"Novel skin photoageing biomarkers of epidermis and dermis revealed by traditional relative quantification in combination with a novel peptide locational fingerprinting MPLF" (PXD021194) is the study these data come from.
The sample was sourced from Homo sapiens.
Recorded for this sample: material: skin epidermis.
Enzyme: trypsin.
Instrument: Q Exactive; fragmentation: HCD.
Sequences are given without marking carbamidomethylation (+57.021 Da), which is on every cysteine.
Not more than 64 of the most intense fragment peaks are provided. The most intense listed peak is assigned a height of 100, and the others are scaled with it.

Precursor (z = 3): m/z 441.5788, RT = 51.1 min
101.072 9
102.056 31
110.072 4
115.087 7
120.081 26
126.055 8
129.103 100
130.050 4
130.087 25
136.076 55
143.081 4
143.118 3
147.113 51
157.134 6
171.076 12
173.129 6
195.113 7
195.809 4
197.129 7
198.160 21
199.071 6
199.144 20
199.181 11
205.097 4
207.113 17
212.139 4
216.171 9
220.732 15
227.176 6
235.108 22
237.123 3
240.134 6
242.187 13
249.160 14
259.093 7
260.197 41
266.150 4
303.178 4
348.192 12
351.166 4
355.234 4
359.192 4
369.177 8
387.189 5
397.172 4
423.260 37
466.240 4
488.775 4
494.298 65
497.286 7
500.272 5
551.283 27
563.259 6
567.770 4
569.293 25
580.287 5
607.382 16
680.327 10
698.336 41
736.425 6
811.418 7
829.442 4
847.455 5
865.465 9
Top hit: ESLKEELAYLK (99%)
Mods: none
Elemental formula: C60H99N13O20
Bond coverage: 8 of 10
Species: Homo sapiens
Observed mass: 1321.715 Da
Labelled peaks:
101.072 9 ?
102.056 31 a(1)
110.072 4 ?
115.087 7 ?
120.081 26 ?
126.055 8 ?
129.103 100 y(1)-H2O
130.050 4 ?
130.087 25 y(1)-NH3
136.076 55 Imm-Y
143.081 4 ?
143.118 3 ?
147.113 51 y(1)
157.134 6 ?
171.076 12 ?
173.129 6 ?
195.113 7 ?
195.809 4 ?
197.129 7 ?
198.160 21 ?
199.071 6 b(2)-H2O
199.144 20 ?
199.181 11 ?
205.097 4 ?
207.113 17 internal AY-CO
212.139 4 ?
216.171 9 ?
220.732 15 ?
227.176 6 ?
235.108 22 internal AY
237.123 3 ?
240.134 6 ?
242.187 13 y(2)-H2O
249.160 14 ?
259.093 7 internal EE
260.197 41 y(2)
266.150 4 ?
303.178 4 ?
348.192 12 internal LAY
351.166 4 ?
355.234 4 ?
359.192 4 ?
369.177 8 internal KEE-H2O
387.189 5 internal KEE
397.172 4 ?
423.260 37 y(3)
466.240 4 ?
488.775 4 y(8)-NH3++
494.298 65 y(4)
497.286 7 y(8)++
500.272 5 internal LKEE
551.283 27 ?
563.259 6 ?
567.770 4 ?
569.293 25 b(5)-H2O
580.287 5 ?
607.382 16 y(5)
680.327 10 ?
698.336 41 b(6)-H2O
736.425 6 y(6)
811.418 7 b(7)-H2O
829.442 4 ?
847.455 5 y(7)-H2O
865.465 9 y(7)